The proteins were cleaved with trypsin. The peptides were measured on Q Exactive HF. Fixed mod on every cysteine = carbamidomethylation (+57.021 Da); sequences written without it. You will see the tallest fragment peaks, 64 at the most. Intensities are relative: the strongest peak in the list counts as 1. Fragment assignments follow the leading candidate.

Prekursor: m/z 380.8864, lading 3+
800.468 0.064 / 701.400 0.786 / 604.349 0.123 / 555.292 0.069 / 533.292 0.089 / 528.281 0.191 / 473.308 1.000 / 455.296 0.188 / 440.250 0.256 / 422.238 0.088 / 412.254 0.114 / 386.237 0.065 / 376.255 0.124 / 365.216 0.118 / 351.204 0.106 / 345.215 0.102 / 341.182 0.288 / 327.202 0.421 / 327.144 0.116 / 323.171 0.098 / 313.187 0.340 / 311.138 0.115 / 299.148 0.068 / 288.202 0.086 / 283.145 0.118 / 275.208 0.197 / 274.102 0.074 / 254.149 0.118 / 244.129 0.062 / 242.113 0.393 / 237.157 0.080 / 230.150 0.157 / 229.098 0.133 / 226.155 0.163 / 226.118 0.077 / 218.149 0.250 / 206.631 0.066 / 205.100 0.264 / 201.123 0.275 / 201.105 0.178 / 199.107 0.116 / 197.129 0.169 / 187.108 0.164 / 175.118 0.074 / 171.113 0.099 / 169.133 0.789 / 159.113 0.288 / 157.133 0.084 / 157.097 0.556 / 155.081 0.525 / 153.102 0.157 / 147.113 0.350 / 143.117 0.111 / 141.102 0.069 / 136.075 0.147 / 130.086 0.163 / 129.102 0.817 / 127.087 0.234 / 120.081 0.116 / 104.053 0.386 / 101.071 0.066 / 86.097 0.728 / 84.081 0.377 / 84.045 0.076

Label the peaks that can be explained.
y1: 147.113
y2: 275.208
y3: 376.255
y4: 473.308
y4 2+: 237.157
y5: 604.349
y6: 701.400
y6 2+: 351.204
y7: 800.468
b2: 187.108
b3: 244.129
b4: 341.182
b5: 440.250
y1-H2O: 129.102
y1-NH3: 130.086
y4-H2O: 455.296
b3-H2O: 226.118
b4-H2O: 323.171
b5-H2O: 422.238
a2: 159.113
a4: 313.187
a5: 412.254
int(SGP): 242.113
int(GPV): 254.149
int(PTK): 327.202
int(PMPTK): 555.292
K-NH3 immonium: 84.081
M immonium: 104.053

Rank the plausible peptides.
VSGPVPMPTKK
Confidence: 99%

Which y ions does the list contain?
y1, y2, y3, y4, y5, y6 and y7.